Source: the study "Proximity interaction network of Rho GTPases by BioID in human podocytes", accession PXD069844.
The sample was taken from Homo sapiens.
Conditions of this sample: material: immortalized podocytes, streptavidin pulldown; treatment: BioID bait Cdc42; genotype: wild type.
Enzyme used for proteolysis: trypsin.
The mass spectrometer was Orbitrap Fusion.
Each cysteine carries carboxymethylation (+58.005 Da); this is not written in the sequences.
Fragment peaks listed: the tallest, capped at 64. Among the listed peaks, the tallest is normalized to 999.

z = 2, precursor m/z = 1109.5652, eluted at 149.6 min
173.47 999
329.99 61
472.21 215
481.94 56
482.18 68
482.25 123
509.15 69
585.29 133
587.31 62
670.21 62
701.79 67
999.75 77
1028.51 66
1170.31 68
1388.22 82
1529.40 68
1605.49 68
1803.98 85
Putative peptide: [+27.9949]-SVAEGLSGSLVQEPFQLATEK [0.35]
Measured neutral mass: 2217.116 Da
Explained peaks:
472.21	b5
585.29	b6
1803.98	y17
1028.51	b11